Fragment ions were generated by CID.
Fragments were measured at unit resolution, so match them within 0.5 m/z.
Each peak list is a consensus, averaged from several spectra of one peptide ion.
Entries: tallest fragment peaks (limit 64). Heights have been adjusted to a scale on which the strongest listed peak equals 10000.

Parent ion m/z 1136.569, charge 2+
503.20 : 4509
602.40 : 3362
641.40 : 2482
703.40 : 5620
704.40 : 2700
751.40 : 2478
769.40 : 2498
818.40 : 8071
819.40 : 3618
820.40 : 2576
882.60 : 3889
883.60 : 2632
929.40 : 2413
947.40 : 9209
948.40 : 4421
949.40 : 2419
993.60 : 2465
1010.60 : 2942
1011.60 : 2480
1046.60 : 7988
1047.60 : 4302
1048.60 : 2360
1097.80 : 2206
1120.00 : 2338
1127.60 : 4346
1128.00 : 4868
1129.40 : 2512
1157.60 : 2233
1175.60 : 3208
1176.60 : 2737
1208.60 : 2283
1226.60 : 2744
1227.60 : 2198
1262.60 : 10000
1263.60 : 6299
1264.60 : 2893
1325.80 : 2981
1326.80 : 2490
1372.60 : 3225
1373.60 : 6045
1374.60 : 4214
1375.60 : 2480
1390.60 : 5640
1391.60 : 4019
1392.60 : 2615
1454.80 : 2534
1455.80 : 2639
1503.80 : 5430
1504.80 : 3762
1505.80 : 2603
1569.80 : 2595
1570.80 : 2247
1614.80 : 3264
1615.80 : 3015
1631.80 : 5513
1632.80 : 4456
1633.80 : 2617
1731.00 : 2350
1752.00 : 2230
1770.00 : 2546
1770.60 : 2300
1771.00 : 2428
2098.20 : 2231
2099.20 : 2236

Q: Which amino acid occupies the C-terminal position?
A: Arginine (R)

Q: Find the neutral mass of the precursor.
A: Evaluating 2 × (m/z − 1.00728) gives 2271.123 Da.

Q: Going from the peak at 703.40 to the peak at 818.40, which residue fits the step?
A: Measured gap 115.00 versus residue mass 115.03: a match to aspartate (D).

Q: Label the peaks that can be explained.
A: y4 at 503.20, y5 +V at 602.40, y6 +T at 703.40, y7 +D at 818.40, y8 +E at 947.40, y9 +V at 1046.60, y10 +E at 1175.60, y11 +S at 1262.60, y12 +Q at 1390.60, y13 +I at 1503.80, y14 +Q at 1631.80, y15 +V at 1731.00, b6 at 641.40, b7 +Q at 769.40, b8 +I at 882.60, b9 +Q at 1010.60, b10 +S at 1097.80, b11 +E at 1226.60, b12 +V at 1325.80, b13 +E at 1454.80, b14 +D at 1569.80, b16 +TV at 1770.00, b19 +QEA at 2098.20, y8-H2O at 929.40, y10-H2O at 1157.60, b7-H2O at 751.40, b9-NH3 at 993.60, b11-H2O at 1208.60, b16-H2O at 1752.00, prec-H2O(2+) at 1128.00, y6 M+1 at 704.40, y7 M+1 at 819.40, b8 M+1 at 883.60, y8 M+1 at 948.40, y9 M+1 at 1047.60, y10 M+1 at 1176.60, b11 M+1 at 1227.60, y11 M+1 at 1263.60, b12 M+1 at 1326.80, y12 M+1 at 1391.60, b13 M+1 at 1455.80, y13 M+1 at 1504.80, b14 M+1 at 1570.80, y14 M+1 at 1632.80, b19 M+1 at 2099.20

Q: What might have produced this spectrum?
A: LEADLVQIQSEVEDTVQEAR
Match confidence: 0.99
Alternative assignments: none

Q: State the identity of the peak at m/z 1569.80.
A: The ion observed at m/z 1569.80 is b14. It represents the first 14 residues (LEADLVQIQSEVED), charge 1+.

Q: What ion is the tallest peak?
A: Ion: y11. m/z: 1262.60. Corresponds to the last 11 residues (SEVEDTVQEAR), charge 1+.

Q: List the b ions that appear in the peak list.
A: b6, b7, b8, b9, b10, b11, b12, b13, b14, b16 and b19.

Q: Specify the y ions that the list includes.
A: y4, y5, y6, y7, y8, y9, y10, y11, y12, y13, y14 and y15.